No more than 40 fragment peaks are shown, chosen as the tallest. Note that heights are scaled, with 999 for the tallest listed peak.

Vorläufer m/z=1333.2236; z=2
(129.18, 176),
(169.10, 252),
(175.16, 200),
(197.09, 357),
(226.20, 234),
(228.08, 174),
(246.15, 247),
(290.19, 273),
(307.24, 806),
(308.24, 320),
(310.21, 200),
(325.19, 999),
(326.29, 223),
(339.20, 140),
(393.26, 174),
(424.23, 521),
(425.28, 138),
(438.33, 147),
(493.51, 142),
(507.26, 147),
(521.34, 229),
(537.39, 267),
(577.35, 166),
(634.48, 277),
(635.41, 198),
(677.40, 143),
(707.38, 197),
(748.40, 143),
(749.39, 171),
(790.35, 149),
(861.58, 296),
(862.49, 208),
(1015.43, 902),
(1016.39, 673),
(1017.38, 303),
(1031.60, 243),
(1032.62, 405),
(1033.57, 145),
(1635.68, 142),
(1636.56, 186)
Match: KPVPVLNIGLPDFFIPQGTQEEAR
Estimated probability: 99%
Modifications: none
Elemental formula: C123H193N31O35
Precursor error: +1.9 ppm
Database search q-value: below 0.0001
Residues whose order the peaks leave open: K1-P2, P4-V5, G9-L10, P11-I15, P16-Q17, G18-E22
Ion assignments:
(129.18, 176) unknown,
(169.10, 252) unknown,
(175.16, 200) y1,
(197.09, 357) unknown,
(226.20, 234) b2,
(228.08, 174) y2-H2O,
(246.15, 247) y2,
(290.19, 273) unknown,
(307.24, 806) b3-H2O,
(308.24, 320) unknown,
(310.21, 200) unknown,
(325.19, 999) b3,
(326.29, 223) unknown,
(339.20, 140) unknown,
(393.26, 174) unknown,
(424.23, 521) unknown,
(425.28, 138) unknown,
(438.33, 147) unknown,
(493.51, 142) unknown,
(507.26, 147) unknown,
(521.34, 229) b5,
(537.39, 267) unknown,
(577.35, 166) unknown,
(634.48, 277) b6,
(635.41, 198) unknown,
(677.40, 143) unknown,
(707.38, 197) unknown,
(748.40, 143) b7,
(749.39, 171) unknown,
(790.35, 149) y7,
(861.58, 296) b8,
(862.49, 208) b8+i,
(1015.43, 902) y9,
(1016.39, 673) y9+i,
(1017.38, 303) unknown,
(1031.60, 243) b10,
(1032.62, 405) unknown,
(1033.57, 145) unknown,
(1635.68, 142) unknown,
(1636.56, 186) unknown

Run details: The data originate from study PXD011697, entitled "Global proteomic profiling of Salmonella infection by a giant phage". Biological source: Salmonella phage SPN3US. Experimental condition: material: cells; medium: M9CA medium with glucose. Proteins were proteolysed with trypsin. The instrument was Orbitrap Fusion Lumos. Low-resolution MS/MS; allow 0.5 m/z on fragment masses.